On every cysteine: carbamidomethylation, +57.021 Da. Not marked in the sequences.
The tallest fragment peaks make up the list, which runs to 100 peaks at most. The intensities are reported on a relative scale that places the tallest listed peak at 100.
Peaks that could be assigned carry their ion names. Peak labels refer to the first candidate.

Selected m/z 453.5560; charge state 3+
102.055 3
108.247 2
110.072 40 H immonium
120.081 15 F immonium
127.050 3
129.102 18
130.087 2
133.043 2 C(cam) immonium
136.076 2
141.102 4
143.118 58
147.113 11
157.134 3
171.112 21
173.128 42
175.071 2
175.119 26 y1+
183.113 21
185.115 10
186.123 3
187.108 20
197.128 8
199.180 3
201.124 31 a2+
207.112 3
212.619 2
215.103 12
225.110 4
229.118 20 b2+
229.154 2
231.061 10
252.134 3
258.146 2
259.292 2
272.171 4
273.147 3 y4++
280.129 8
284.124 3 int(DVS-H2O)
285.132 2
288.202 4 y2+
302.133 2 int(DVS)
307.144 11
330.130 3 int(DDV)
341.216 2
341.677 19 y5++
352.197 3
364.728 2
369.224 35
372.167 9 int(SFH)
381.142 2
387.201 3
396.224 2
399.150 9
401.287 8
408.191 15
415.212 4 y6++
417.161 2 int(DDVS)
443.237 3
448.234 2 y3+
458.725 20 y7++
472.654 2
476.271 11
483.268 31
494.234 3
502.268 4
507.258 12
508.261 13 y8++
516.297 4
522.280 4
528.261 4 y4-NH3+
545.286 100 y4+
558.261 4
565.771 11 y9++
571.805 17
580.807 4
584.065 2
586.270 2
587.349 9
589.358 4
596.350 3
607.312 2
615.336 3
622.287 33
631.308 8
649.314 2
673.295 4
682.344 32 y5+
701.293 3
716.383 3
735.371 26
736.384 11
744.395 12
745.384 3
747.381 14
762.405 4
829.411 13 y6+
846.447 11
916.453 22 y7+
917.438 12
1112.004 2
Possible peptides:
1. LDDVSFHPCIR, probability 0.99
Modifications: only the fixed ones | Precursor mass error: +1.0 ppm | Intensity explained: 38% | Source protein: AP-3 complex subunit mu-1 (AP3M1, Q9Y2T2) | Location: 228-238 | Protein's organism: Homo sapiens | Residues whose order the peaks leave open: L1-D2

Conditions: The origin of the sample is Homo sapiens. Experimental condition: run type: fraction series; strain: Hep3B; material: cells; health: hepatocellular carcinoma; method: Q Exactive, data-dependent LC-MS/MS; fraction: fraction 4. Precursors were fragmented using HCD.